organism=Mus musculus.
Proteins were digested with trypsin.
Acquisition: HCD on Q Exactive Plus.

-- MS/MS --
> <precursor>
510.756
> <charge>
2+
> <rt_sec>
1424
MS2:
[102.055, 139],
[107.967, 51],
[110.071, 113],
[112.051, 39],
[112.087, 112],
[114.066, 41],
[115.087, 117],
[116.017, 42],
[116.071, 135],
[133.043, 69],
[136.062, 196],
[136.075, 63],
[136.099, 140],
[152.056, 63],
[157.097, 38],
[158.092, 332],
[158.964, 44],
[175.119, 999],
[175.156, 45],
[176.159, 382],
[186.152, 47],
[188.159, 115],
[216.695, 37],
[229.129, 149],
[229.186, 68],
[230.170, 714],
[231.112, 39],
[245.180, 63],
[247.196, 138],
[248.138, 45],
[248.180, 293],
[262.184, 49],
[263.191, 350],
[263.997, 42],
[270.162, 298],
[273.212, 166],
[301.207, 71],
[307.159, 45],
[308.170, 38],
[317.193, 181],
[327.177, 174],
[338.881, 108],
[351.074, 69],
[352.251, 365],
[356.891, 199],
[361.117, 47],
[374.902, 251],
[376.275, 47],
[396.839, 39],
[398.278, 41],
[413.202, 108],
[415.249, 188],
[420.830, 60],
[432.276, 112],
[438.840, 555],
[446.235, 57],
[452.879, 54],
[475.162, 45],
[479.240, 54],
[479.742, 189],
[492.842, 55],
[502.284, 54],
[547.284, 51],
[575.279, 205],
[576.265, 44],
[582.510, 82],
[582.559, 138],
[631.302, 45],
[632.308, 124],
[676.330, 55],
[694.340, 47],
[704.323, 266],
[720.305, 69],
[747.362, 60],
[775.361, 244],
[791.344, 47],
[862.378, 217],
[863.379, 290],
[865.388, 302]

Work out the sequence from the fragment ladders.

For precursor m/z 510.756 and charge 2+: neutral mass 1019.497 Da.

y ions in order from the C-terminus, measured from water plus a proton (19.018):
y1 175.119: +156.101 = R
y3 317.193: +142.074 = a mass that would fit A + A
y4 446.235: +129.042 = E
y6 720.305: +274.070 = possibly C(+57.02) + N
Mass difference, last y ion to MH+: 300.20 = A with the terminal +229.16

b series from the N-terminal end, starting value H+ (1.007):
b1 301.207: +300.200 = A with the terminal +229.16
b2 415.249: +114.042 = N
b3 575.279: +160.030 = C(+57.02)
b4 704.323: +129.044 = E
b5 775.361: +71.038 = A
Interval from the last b ion to the full peptide (MH+ less H2O): 227.13 = possibly A + R, or L/I + N, or Q + V

Across the two ladders, b 775.361 to the complement of y 175.119: 71.03 = A

Matched to [TMT6plex]-ANC[Carbamidomethyl]EAAR, 1019.502 Da calc.

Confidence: 98%
Fragment matches: 102.055 (imm. E), 112.087 (imm. R-NH3), 133.043 (imm. C(cam)), 158.092 (y1-NH3), 175.119 (y1), 229.129 (y2-NH3), 230.170 (tag ion), 273.212 (a1), 301.207 (b1), 317.193 (y3), 361.117 (int C[Carbamidomethyl]EA), 415.249 (b2), 446.235 (y4), 475.162 (int NC[Carbamidomethyl]EA), 547.284 (a3), 575.279 (b3), 676.330 (a4), 704.323 (b4), 720.305 (y6), 747.362 (a5), 775.361 (b5)